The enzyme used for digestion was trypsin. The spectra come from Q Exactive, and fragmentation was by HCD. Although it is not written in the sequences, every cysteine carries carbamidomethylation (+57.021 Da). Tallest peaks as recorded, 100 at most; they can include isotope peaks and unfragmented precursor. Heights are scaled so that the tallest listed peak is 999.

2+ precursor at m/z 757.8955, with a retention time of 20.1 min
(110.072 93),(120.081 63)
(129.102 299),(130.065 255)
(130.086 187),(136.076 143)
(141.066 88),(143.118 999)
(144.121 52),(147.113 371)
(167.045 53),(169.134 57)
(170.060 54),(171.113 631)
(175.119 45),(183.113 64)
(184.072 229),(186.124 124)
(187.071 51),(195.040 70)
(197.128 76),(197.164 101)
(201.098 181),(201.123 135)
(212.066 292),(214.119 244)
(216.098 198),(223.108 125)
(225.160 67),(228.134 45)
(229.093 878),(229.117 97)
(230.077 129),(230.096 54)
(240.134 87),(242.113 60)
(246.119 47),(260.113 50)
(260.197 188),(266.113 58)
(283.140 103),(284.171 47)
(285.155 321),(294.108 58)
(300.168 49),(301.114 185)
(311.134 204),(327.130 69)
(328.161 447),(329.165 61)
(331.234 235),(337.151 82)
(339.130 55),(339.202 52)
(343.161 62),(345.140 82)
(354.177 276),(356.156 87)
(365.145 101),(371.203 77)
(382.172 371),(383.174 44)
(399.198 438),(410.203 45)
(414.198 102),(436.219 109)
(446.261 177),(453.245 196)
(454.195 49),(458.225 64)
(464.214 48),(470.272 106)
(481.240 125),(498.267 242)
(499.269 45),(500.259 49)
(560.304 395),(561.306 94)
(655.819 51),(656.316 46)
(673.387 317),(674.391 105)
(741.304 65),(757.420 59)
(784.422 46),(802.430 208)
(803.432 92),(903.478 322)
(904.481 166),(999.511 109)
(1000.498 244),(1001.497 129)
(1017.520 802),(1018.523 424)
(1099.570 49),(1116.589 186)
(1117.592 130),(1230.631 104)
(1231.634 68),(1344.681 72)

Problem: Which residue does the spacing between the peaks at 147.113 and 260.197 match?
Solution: Spacing 113.084 -> leucine or isoleucine (L/I), residue mass 113.084.

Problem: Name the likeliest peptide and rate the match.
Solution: AVNNVNTEINDALK (99%)

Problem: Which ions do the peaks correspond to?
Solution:
129.102  y1-H2O
130.086  y1-NH3
143.118  a2
144.121  a2+i
147.113  y1
171.113  b2
186.124  int VN-CO
187.071  int DA
201.098  int NN-CO
214.119  int VN
216.098  int NT
228.134  int IN
229.093  int NN
230.077  int ND
230.096  int NN+i
260.197  y2
285.155  b3
301.114  int NDA
327.130  int NTE-H2O
328.161  int VNN
329.165  int VNN+i
331.234  y3
343.161  int IND
345.140  int NTE
371.203  a4
382.172  b4-NH3
383.174  b4-NH3+i
399.198  b4
414.198  int INDA
446.261  y4
458.225  int NTEI
470.272  a5
481.240  b5-NH3
498.267  b5
499.269  b5+i
500.259  y9-H2O²⁺
560.304  y5
561.306  y5+i
673.387  y6
674.391  y6+i
784.422  y7-H2O
802.430  y7
803.432  y7+i
903.478  y8
904.481  y8+i
999.511  y9-H2O
1000.498  y9-NH3
1001.497  y9-NH3+i
1017.520  y9
1018.523  y9+i
1099.570  y10-NH3
1116.589  y10
1117.592  y10+i
1230.631  y11
1231.634  y11+i
1344.681  y12